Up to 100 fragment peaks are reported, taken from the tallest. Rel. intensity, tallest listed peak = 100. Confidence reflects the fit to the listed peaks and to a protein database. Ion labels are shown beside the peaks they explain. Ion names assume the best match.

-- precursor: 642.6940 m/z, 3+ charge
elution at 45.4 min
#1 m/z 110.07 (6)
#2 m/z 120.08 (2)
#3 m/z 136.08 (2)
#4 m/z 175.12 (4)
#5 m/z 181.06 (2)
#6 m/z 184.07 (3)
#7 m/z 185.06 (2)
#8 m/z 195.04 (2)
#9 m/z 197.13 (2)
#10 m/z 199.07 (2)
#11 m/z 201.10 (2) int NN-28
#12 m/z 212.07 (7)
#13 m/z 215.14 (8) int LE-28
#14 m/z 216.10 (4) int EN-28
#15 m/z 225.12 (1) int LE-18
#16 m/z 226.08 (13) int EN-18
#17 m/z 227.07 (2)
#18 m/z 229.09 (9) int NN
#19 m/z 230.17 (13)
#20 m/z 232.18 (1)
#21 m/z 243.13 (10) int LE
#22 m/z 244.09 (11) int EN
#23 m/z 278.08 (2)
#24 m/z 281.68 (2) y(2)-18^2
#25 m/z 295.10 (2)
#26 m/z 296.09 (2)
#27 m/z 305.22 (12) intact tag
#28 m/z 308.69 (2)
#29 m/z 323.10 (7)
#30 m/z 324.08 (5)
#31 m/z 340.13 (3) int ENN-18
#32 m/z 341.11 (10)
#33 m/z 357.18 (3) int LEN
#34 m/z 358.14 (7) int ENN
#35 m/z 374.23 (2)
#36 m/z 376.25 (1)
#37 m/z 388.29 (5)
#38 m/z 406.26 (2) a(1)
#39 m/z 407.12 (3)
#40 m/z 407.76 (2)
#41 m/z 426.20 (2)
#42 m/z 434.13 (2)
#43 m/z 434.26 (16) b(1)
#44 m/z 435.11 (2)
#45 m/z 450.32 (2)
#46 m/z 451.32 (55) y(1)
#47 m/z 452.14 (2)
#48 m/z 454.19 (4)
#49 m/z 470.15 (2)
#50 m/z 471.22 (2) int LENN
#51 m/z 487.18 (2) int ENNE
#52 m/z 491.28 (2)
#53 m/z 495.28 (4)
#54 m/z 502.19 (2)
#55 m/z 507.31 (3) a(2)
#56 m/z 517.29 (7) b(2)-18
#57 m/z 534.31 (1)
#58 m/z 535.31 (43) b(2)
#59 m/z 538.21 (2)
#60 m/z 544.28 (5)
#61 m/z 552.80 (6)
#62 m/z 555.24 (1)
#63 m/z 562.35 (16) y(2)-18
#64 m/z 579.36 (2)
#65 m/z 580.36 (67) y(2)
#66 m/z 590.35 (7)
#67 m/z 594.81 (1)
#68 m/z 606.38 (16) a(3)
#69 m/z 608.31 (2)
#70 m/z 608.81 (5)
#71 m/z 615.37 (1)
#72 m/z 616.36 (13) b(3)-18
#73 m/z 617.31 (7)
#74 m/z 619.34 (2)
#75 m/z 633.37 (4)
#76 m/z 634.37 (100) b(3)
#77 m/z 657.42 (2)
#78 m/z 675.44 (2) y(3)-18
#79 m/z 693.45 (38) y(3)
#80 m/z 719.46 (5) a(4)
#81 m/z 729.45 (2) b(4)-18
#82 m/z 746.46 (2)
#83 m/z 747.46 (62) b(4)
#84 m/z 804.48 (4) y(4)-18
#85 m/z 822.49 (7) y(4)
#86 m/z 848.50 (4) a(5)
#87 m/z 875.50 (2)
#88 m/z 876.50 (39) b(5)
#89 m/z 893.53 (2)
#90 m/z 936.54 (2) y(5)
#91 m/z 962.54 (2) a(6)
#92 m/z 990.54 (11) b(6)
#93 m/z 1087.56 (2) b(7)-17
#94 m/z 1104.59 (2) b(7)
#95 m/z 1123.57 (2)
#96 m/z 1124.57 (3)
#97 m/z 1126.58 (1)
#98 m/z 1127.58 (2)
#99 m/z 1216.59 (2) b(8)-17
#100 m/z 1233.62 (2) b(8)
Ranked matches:
- (+304.21)-ETVLENNELEK(+304.21)	0.99
Modified residues: a TMTpro tag on the N-terminus and a TMTpro tag on K11; Formula: C71[13C]14H142N16[15N]4O29; Calculated monoisotopic mass: 1925.0603 Da; Explained intensity: 77%; Bonds covered: 10 of 10; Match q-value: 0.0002; Measured neutral mass: 1925.060 Da

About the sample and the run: Biological source: Homo sapiens. The study extends TMTpro isobaric tagging to a 35-plex set by adding deuterium-containing reporter variants, normalising non-deuterated and deuterated channels as separate sub-plexes joined by a bridge channel. The approach was applied to compare protein expression between human cell lines and to a cysteine chemoproteomics experiment for compounds binding Pin1 cysteine-113. Sample details: material: cells. Digested with trypsin. Fragmentation was carried out by HCD.